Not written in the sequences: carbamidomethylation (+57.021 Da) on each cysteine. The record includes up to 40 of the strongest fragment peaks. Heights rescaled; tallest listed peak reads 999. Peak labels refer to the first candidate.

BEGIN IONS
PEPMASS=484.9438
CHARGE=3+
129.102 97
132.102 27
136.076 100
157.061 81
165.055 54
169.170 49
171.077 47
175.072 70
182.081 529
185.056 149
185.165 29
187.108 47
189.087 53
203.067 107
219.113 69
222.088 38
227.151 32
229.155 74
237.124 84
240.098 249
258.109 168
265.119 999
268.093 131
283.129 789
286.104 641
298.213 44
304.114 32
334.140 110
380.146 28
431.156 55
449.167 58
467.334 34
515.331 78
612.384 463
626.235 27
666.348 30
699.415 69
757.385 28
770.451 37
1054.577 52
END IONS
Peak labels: 132.102: y1; 515.331: y5; 612.384: y6; 699.415: y7; 770.451: y8; 666.348: b6-NH3
Hits:
- QIKPSEASPGRGIL (90%)
Modified residues: none; Formula: C63H109N19O20; Mass error: -0.0 ppm; Intensity explained: 12%; Organism: Caenorhabditis elegans; Order taken from the database: Q1-E6, G10-I13

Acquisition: Species: Caenorhabditis elegans. Experimental condition: strain: syp-4::ha(ie29); gfp::cosa-1(meIs8); genotype: HA-tagged SYP-4, GFP-tagged COSA-1; material: meiotic nuclei from germline; time: young adult (48 hours after L1); medium: peptone-enriched nematode growth medium with E. coli OP50; treatment: bait: anti-HA antibody (SYP-4::HA); extract: anti-HA immunoprecipitation, in-gel digestion. Cleavage enzyme: chymotrypsin.